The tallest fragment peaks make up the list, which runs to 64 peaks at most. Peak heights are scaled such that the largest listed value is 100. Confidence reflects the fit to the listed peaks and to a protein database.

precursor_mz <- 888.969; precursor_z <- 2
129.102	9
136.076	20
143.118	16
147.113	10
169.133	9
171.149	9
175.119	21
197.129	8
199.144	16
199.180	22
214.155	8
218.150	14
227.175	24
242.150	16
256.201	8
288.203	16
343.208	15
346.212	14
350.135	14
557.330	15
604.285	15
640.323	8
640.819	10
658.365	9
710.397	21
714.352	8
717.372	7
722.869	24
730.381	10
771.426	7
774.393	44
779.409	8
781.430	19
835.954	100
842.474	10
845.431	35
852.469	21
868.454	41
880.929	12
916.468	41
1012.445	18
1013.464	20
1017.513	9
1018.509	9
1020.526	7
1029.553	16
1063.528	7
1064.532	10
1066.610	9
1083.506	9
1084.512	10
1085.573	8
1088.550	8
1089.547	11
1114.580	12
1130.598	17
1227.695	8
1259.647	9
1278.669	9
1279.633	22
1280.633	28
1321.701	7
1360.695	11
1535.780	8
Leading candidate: VVFATETLAAGINM(ox)PAR
Estimated confidence: firm, 99%
PTMs: oxidation on M14 | Molecular formula: C78H129N21O24S | Theoretical neutral mass: 1775.9240 Da | Share of listed intensity explained: 35% | Bond coverage: 13 of 16
Ion assignments: y1 (175.119) | y3 (343.208) | y5 (604.285) | y6 (717.372) | y7 (774.393) | y8 (845.431) | y9 (916.468) | y10 (1029.553) | y11 (1130.598) | y12 (1259.647) | y13 (1360.695) | b2 (199.144) | b3 (346.212) | y7-CH4SO (710.397) | y8-CH4SO (781.430) | y9-CH4SO (852.469) | b7-H2O (730.381) | a2 (171.149) | internal AGI (242.150)

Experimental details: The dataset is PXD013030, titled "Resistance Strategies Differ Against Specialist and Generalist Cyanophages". Sample details: organism: Synechococcus; treatment: cyanophage infection. The digesting enzyme was trypsin. The instrument was Q Exactive, and the fragmentation method was HCD.